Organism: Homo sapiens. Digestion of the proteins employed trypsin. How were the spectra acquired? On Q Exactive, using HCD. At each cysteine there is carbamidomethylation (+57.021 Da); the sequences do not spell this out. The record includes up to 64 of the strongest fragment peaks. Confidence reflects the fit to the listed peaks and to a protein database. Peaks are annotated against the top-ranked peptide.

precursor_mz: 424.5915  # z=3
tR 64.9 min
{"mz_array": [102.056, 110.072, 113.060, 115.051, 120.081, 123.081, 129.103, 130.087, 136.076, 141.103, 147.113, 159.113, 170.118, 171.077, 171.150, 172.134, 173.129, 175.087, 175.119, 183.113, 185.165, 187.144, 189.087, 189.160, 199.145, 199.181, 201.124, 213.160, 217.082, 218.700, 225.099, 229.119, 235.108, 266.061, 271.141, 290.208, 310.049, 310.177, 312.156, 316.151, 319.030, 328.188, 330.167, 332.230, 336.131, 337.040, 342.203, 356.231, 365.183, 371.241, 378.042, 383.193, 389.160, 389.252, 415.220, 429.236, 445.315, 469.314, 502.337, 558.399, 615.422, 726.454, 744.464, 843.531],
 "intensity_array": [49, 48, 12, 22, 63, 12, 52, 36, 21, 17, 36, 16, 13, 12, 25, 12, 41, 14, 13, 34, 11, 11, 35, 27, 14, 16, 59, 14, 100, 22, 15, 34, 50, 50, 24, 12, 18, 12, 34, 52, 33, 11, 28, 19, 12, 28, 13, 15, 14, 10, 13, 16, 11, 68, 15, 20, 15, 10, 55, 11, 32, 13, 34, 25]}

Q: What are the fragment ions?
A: 147.113 = y1, 389.252 = y2, 502.337 = y3, 615.422 = y4, 744.464 = y5, 843.531 = y6, 201.124 = b2, 330.167 = b3, 429.236 = b4, 129.103 = y1-H2O, 130.087 = y1-NH3, 371.241 = y2-H2O, 726.454 = y5-H2O, 183.113 = b2-H2O, 312.156 = b3-H2O, 173.129 = a2, 310.177 = internal EVV-H2O, 316.151 = internal SEV, 328.188 = internal EVV, 342.203 = internal VEL, 415.220 = internal SEVV, 469.314 = internal LLK[GG], 102.056 = E immonium

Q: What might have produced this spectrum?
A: ISEVVELLK[GG]K
Chance of being right: 0.99

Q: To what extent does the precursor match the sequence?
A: The deviation from the calculated m/z of 424.5905 is +2.4 ppm.

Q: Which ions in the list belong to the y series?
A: y1, y2, y3, y4, y5 and y6.

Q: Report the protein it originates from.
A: DNA mismatch repair protein Msh6 (MSH6, P52701), residues 805 to 814.

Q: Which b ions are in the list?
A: b2, b3 and b4.